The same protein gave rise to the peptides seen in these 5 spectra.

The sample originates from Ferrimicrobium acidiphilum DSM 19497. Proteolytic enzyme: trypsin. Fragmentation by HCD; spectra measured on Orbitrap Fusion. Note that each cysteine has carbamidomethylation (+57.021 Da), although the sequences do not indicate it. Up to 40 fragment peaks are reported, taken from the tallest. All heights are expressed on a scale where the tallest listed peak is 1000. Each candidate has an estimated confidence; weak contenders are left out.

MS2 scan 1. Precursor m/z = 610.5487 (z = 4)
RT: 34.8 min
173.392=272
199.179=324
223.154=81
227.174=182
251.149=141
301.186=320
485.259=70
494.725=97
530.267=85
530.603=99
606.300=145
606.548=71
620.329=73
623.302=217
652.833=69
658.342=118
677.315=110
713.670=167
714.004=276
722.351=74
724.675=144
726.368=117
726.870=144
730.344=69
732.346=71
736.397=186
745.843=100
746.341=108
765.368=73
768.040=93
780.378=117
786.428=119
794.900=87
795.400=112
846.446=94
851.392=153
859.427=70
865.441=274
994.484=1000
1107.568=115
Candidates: {"HLQDEVEHFFAHYKDLEPGK": "99%"}
Labelled peaks: y3 at 301.186; b17 3+ iso1 at 714.004; b17 3+ at 713.670; b7 at 851.392; y15 3+ at 606.300; y12 2+ iso1 at 726.870; b2 at 251.149; y7 at 786.428; y6 at 658.342; y12 2+ at 726.368; y13 2+ iso1 at 795.400; b11 2+ at 677.315; b12 2+ iso1 at 746.341; b12 2+ at 745.843; y13 3+ iso1 at 530.603; b8 2+ at 494.725; y19 3+ at 768.040; y13 2+ at 794.900; y13 3+ at 530.267; a2 at 223.154; b6 at 722.351; y14 2+ at 859.427; y18 3+ at 730.344; y11 2+ at 652.833

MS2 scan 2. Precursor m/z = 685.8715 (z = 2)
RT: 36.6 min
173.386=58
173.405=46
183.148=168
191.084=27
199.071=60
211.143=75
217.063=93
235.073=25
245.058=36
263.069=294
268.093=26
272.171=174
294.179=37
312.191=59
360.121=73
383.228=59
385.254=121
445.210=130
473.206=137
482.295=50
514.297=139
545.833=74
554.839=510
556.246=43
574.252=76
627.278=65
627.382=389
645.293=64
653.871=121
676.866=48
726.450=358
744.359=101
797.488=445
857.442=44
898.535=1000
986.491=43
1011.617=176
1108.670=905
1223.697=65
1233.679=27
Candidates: {"M[Oxidation]DPITAVIEIPR": "99%"}
Labelled peaks: y8 at 898.535; y10 at 1108.670; y10 2+ at 554.839; y7 at 797.488; y5 at 627.382; y6 at 726.450; b2 at 263.069; y9 at 1011.617; y2 at 272.171; int. PI-CO at 183.148; y4 at 514.297; b4 at 473.206; a4 at 445.210; precursor-CH4SO 2+ at 653.871; y3 at 385.254; b7 at 744.359; b5 at 574.252; int. PI at 211.143; y10-H2O 2+ at 545.833; b3 at 360.121; b6-H2O at 627.278; y11 at 1223.697; b6 at 645.293; b2-CH4SO at 199.071; int. PITA at 383.228; int. PIT at 312.191; int. PITAV at 482.295; precursor-H2O 2+ at 676.866; b8 at 857.442; b5-H2O at 556.246; b9 at 986.491; int. PIT-H2O at 294.179; b2-H2O at 245.058; a2 at 235.073

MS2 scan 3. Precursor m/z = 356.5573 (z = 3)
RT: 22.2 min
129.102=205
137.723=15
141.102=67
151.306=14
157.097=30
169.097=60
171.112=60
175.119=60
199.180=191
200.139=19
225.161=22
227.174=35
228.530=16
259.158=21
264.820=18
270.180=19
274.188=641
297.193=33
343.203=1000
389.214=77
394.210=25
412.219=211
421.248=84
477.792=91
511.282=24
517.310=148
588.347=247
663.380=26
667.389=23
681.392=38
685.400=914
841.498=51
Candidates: {"ILGVPAKDVR": "99%"}
Labelled peaks: y6 2+ at 343.203; y6 at 685.400; y2 at 274.188; y5 at 588.347; int. PAKD at 412.219; int. GV-CO at 129.102; a2 at 199.180; y4 at 517.310; y9 2+ at 477.792; y8 2+ at 421.248; y3 at 389.214; int. PA-CO at 141.102; int. PA at 169.097; y1 at 175.119; int. LG at 171.112; y8 at 841.498; b2 at 227.174; int. PAK at 297.193; int. GV at 157.097; y6-H2O at 667.389; y4 2+ at 259.158; int. LGV at 270.180; int. AK at 200.139

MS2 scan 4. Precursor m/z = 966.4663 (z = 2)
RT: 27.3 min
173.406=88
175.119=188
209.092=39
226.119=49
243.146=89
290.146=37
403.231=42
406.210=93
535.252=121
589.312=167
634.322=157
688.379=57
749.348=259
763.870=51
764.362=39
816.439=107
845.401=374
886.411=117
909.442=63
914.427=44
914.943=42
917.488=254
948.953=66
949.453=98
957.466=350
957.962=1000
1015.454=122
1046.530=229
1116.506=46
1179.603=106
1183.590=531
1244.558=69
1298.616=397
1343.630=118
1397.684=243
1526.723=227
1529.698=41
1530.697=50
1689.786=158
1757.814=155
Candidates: {"NKYEVDHETGAVWLDR": "99%"}
Labelled peaks: precursor-NH3 2+ at 957.962; y10 at 1183.590; y11 at 1298.616; y14 2+ at 845.401; precursor-H2O 2+ at 957.466; b6 at 749.348; y8 at 917.488; y12 at 1397.684; y9 at 1046.530; y13 at 1526.723; y1 at 175.119; y4 at 589.312; y14 at 1689.786; b5 at 634.322; b15 at 1757.814; b8 at 1015.454; b4 at 535.252; b12 at 1343.630; b7 at 886.411; y7 at 816.439; b3 at 406.210; b2 at 243.146; b11 at 1244.558; y15 2+ at 909.442; y5 at 688.379; y13 2+ at 763.870; b13 iso1 at 1530.697; b2-NH3 at 226.119; b9 at 1116.506; y3 at 403.231; b13 at 1529.698; y2 at 290.146

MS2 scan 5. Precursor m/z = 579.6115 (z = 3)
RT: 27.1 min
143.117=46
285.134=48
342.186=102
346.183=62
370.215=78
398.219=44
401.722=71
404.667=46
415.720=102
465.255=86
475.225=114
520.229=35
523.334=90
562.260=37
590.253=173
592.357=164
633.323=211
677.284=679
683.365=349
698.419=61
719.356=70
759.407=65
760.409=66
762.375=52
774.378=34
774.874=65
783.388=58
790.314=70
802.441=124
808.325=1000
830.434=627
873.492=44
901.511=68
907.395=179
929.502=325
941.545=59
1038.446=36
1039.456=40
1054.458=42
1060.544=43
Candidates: {"VRPVACFVMSDENGR": "99%"}
Labelled peaks: y7 at 808.325; y6 at 677.284; b7 at 830.434; b6 at 683.365; b8 at 929.502; y8 at 907.395; y5 at 590.253; a7 at 802.441; y4 at 475.225; b7 2+ at 415.720; b6 2+ at 342.186; b5 at 523.334; b8 2+ at 465.255; y7-H2O at 790.314; a8 at 901.511; y3 at 346.183; y7 2+ at 404.667; b9 at 1060.544; y9 at 1054.458

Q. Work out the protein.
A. Inorganic pyrophosphatase (ppa, A0A0D8FST2).

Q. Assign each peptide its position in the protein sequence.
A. MDPITAVIEIPR (1-12), NKYEVDHETGAVWLDR (16-31), VRPVACFVMSDENGR (75-89), ILGVPAKDVR (93-102), HLQDEVEHFFAHYKDLEPGK (115-134).

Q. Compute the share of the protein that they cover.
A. The covered part amounts to 73 of 160 residues (46%).